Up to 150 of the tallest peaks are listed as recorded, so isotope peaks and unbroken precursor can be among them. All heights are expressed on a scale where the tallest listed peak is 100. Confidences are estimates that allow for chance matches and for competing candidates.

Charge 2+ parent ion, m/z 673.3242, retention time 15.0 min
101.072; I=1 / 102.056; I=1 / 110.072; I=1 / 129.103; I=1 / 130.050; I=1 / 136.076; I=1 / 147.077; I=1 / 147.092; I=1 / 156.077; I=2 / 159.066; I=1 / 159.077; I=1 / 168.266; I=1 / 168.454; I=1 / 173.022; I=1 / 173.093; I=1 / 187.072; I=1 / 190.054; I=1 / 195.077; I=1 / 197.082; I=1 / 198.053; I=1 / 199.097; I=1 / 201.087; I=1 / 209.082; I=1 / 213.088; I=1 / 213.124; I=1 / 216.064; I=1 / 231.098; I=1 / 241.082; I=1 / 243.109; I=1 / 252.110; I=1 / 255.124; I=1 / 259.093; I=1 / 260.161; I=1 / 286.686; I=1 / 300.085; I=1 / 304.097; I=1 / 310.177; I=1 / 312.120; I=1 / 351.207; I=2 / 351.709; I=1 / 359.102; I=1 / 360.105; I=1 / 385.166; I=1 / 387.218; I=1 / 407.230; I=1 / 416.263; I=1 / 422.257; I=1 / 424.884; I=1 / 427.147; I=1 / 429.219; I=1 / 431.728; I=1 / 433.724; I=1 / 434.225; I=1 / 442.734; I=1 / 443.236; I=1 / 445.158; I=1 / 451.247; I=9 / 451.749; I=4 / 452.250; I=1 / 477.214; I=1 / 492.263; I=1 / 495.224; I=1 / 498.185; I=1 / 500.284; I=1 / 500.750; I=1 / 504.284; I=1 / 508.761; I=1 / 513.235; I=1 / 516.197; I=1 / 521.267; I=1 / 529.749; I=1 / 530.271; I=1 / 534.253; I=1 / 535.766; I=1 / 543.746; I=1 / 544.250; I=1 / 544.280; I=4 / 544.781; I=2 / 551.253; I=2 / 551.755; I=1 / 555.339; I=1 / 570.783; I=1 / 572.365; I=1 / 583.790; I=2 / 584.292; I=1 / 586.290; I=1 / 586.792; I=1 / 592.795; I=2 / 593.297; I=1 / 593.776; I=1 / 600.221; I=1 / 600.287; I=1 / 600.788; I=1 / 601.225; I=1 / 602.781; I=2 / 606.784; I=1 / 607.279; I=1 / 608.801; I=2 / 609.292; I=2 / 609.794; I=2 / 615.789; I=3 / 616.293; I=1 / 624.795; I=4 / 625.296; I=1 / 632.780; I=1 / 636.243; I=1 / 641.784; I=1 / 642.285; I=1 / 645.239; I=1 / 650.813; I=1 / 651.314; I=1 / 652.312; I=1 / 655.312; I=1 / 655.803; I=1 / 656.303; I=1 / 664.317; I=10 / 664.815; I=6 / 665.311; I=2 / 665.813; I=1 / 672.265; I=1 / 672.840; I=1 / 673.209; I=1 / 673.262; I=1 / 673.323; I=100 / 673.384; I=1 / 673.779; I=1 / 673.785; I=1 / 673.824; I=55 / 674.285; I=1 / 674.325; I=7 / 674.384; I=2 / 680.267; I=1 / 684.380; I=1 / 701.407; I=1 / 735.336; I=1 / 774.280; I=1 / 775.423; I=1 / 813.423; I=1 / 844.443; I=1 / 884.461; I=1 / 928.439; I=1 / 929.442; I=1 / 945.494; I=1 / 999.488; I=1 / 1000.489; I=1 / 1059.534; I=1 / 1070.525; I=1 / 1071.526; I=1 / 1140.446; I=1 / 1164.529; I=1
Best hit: EEADAEERRLQ (almost certain, 99%)
Precursor error: +5.1 ppm
Explained intensity: 57%
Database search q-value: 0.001
Protein match: Neurosecretory protein VGF (Vgf, Q0VGU4)
Measured neutral mass: 1344.634 Da
Peak assignments: 673.323 -> precursor++ | 664.317 -> precursor-H2O++ | 451.247 -> y7++ | 664.815 -> precursor-H2O++ M+1 | 451.749 -> y7++ M+1 | 544.280 -> y9++ | 608.801 -> y10++ | 544.781 -> y9++ M+1 | 351.207 -> y5++ | 572.365 -> y4 | 231.098 -> a2 | 600.287 -> b10++ | 543.746 -> b9++ | 259.093 -> b2 | 147.077 -> y1 | 241.082 -> b2-H2O | 999.488 -> y8-NH3 | 813.423 -> y6-NH3 | 684.380 -> y5-NH3 | 884.461 -> y7-NH3 | 442.734 -> y7-NH3++ | 102.056 -> a1 | 427.147 -> b4-H2O | 600.788 -> b10++ M+1 | 1070.525 -> y9-NH3 | 544.250 -> b9++ M+1 | 416.263 -> y3 | 452.250 -> y7++ M+2 | 312.120 -> b3-H2O | 555.339 -> y4-NH3 | 101.072 -> imm. Q | 201.087 -> int EA | 498.185 -> b5-H2O | 130.050 -> y1-NH3 | 260.161 -> y2 | 1071.526 -> y9-NH3 M+1 | 508.761 -> y8++ | 645.239 -> b6 | 535.766 -> y9-NH3++ | 187.072 -> int AD | 774.280 -> b7 | 159.077 -> int AD-CO | 443.236 -> y7-NH3++ M+1 | 1000.489 -> y8-NH3 M+1 | 445.158 -> b4 | 701.407 -> y5 | 516.197 -> b5 | 173.093 -> int EA-CO | 351.709 -> y5++ M+1

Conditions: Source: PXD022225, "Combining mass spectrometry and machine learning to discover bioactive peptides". Organism(s): Mus musculus. Sample conditions: material: brain; strain: C57BL/KS; genotype: Lepr db/+; health: lean control; time: age 15 weeks. These peptides were analyzed without prior protease digestion. MS/MS fragmentation: HCD.